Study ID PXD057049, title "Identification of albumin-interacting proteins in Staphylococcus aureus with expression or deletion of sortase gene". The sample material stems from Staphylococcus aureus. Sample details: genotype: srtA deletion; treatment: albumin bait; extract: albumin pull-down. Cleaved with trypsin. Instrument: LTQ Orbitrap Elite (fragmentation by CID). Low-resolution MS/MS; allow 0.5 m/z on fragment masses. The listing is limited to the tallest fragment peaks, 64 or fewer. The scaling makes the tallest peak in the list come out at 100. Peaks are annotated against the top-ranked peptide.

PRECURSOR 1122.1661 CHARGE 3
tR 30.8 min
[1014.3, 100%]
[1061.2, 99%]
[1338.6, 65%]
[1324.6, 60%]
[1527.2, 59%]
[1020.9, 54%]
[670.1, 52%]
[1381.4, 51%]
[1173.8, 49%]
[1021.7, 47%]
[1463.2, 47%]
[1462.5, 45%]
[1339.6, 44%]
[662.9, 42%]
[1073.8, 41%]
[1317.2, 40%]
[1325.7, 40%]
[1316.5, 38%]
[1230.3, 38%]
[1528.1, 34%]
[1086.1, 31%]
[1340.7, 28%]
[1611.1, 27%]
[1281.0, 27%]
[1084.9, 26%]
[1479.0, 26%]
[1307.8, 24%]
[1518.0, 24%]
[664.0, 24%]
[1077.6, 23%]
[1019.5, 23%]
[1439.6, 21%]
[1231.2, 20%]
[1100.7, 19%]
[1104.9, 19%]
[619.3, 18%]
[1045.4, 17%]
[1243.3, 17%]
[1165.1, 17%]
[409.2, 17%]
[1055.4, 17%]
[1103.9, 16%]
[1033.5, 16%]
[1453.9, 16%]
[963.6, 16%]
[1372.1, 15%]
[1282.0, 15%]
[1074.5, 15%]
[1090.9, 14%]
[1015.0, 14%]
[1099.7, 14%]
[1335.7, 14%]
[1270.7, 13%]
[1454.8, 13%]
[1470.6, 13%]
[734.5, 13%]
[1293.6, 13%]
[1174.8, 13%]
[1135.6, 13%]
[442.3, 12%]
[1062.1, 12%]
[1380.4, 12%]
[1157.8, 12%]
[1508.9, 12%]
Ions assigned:
* 409.2 = y3 +FDK
* 1324.6 = y11
* 662.9 = y11++
* 1439.6 = y12 +D
* 1230.3 = y20++
* 1281.0 = y21++ +T
* 1316.5 = y22++ +A
* 1462.5 = y24++ +YE
* 442.3 = b4
* 734.5 = b6 +YE
* 963.6 = b16++
* 1020.9 = b17++ +D
* 1479.0 = b25++
* 1073.8 = b27+++ +FD
* 1019.5 = y8 or b9
* 1173.8 = b20++ or y19++
* 1325.7 = y11 iso1
Sequence: LAKEYEATLEEC[+57.0215]C[+71.0371]AKDDPHAC[+57.0215]YSTVFDK [outside chance, 30%]